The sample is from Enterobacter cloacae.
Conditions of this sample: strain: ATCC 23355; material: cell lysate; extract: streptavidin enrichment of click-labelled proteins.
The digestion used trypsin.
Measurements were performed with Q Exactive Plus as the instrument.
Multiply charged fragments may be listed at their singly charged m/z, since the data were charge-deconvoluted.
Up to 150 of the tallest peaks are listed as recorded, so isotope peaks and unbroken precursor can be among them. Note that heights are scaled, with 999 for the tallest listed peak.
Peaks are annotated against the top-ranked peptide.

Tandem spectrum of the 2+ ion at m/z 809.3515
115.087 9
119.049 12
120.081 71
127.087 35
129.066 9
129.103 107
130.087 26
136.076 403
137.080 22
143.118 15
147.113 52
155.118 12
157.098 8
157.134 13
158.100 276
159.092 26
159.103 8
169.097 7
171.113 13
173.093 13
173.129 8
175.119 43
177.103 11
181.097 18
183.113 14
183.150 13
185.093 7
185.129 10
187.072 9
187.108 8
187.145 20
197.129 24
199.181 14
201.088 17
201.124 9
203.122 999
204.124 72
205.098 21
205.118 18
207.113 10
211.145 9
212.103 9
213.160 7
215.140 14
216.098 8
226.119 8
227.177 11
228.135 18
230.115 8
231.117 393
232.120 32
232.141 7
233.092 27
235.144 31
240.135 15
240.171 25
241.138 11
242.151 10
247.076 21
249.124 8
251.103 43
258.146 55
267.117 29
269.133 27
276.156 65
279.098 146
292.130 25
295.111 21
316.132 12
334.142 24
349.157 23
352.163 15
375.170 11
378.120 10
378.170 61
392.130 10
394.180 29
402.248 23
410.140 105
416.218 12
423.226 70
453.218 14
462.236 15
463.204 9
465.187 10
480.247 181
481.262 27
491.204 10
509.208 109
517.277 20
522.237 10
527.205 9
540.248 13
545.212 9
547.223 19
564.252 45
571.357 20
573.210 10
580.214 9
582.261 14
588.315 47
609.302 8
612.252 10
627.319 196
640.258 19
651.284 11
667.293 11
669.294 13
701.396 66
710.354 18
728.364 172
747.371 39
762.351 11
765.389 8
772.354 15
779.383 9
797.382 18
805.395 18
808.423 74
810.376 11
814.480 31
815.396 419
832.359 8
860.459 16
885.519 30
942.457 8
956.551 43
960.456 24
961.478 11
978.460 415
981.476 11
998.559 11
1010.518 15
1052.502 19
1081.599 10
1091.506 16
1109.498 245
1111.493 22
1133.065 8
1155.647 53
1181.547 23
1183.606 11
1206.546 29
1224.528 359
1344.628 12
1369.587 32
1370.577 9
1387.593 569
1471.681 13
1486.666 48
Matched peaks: [(203.122, "a2"), (1387.593, "y11"), (815.396, "y7"), (978.460, "y8"), (136.076, "immonium Y"), (231.117, "b2"), (1224.528, "y10"), (1109.498, "y9"), (627.319, "y5"), (480.247, "y4"), (728.364, "y6"), (279.098, "int(YD)"), (509.208, "b4"), (129.103, "y1-H2O"), (410.140, "int(YDM)"), (204.124, "a2 isotope"), (120.081, "immonium F"), (423.226, "y3"), (276.156, "y2"), (378.170, "int(VYD)"), (258.146, "y2-H2O"), (147.113, "y1"), (1486.666, "y12"), (251.103, "int(YS)"), (1369.587, "y11-H2O"), (232.120, "b2 isotope"), (394.180, "b3"), (267.117, "int(MY-CO)"), (233.092, "int(YS-H2O)"), (130.087, "y1-NH3"), (334.142, "int(GFE)"), (960.456, "y8-H2O"), (137.080, "immonium Y isotope"), (205.098, "int(FG)"), (295.111, "int(MY)"), (247.076, "int(DM)"), (710.354, "y6-H2O"), (797.382, "y7-H2O"), (462.236, "y4-H2O"), (453.218, "int(TFGF)"), (316.132, "int(GFE-H2O)"), (177.103, "int(FG-CO)"), (609.302, "y5-H2O"), (249.124, "int(TF)")]
Candidates, best first:
1. MVYDMYSTFGFEK - 99%
Chemical formula: C75H104N14O22S2 | Monoisotopic mass: 1616.6891 Da | Mass error: -0.4 ppm | Share of listed intensity explained: 74% | Bonds covered: 12 of 12 | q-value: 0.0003 | Observed mass: 1616.688 Da